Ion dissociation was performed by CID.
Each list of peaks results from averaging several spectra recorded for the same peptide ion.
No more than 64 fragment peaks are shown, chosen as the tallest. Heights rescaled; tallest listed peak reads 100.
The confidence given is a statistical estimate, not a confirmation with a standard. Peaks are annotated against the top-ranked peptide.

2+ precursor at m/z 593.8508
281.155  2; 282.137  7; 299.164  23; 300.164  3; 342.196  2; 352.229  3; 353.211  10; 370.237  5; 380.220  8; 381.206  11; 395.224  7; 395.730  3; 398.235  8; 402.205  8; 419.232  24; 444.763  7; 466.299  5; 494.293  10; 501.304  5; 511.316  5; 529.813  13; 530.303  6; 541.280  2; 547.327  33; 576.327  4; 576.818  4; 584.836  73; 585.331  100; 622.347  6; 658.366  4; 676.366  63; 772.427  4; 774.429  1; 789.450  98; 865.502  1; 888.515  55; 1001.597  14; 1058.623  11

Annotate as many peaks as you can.
281.155 [b3-H2O], 282.137 [b3-NH3], 299.164 [b3], 300.164 [b3 iso1], 342.196 [VLE internal], 370.237 [a4], 380.220 [b4-H2O], 381.206 [b4-NH3], 395.224 [y6²⁺], 395.730 [y6²⁺ iso1], 398.235 [b4], 402.205 [y3-NH3], 419.232 [y3], 444.763 [y7²⁺], 494.293 [b5-NH3], 501.304 [y8²⁺], 511.316 [b5], 529.813 [y9²⁺], 530.303 [y4-NH3], 547.327 [y4], 584.836 [precursor-H2O²⁺], 585.331 [precursor-NH3²⁺], 622.347 [b6-H2O], 676.366 [y5], 772.427 [y6-NH3], 789.450 [y6], 865.502 [b8], 888.515 [y7], 1001.597 [y8], 1058.623 [y9]

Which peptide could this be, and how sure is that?
1. QGLVLEKPFR, probability 99%